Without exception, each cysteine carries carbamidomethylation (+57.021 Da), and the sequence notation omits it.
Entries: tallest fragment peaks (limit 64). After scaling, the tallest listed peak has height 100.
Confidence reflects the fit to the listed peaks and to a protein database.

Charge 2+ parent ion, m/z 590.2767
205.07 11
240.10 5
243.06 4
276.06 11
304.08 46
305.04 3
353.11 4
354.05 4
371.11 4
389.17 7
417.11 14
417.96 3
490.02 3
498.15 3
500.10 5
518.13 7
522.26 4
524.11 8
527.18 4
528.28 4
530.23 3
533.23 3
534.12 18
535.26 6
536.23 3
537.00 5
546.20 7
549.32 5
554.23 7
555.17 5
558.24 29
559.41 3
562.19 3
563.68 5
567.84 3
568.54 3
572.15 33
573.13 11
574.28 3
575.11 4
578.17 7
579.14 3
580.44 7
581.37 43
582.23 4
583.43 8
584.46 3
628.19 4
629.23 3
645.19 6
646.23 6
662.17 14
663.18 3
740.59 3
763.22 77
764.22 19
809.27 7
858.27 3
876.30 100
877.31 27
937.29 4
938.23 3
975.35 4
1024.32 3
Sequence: M[Oxidation]GVITQYQSH
Confidence: very strong, 99%
Other possibilities: none
Modifications: oxidation on M1 | Calculated monoisotopic mass: 1178.5390 Da | Mass error: -0.1 ppm | Intensity explained: 69% | Backbone bonds with an ion: 8 of 9 | Source protein: Glucose-1-phosphate adenylyltransferase (glgC, P0A6V3) | Organism: Escherichia coli | Measured neutral mass: 1178.539 Da | Residues whose order the peaks leave open: M1-G2
Labelled peaks:
* 876.30 = y7
* 763.22 = y6
* 304.08 = b3
* 581.37 = precursor-H2O^2+
* 877.31 = y7 M+1
* 764.22 = y6 M+1
* 534.12 = y4
* 417.11 = b4
* 662.17 = y5
* 276.06 = a3
* 205.07 = b2
* 809.27 = b7
* 389.17 = a4
* 518.13 = b5
* 645.19 = y5-NH3
* 535.26 = y4 M+1
* 646.23 = b6
* 500.10 = b5-H2O
* 371.11 = y3
* 975.35 = y8
* 243.06 = y2
* 354.05 = y3-NH3
* 628.19 = b6-H2O
* 353.11 = y3-H2O
* 937.29 = b8
* 417.96 = b4 M+1
* 858.27 = y7-H2O
* 1024.32 = b9
* 663.18 = y5 M+1
* 938.23 = b8 M+1

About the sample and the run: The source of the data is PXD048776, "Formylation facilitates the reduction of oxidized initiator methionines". Species: Escherichia coli. The study asks how formylation or acetylation of initiator methionines affects their oxidation and their enzymatic reduction by methionine sulfoxide reductases. These two runs appear to be in vitro assays of a formylated MobB N-terminal substrate reduced by MsrA or by MsrB. Digestion was done with trypsin. Frag. method: CID. MS2 resolution: low (0.5 m/z tolerance).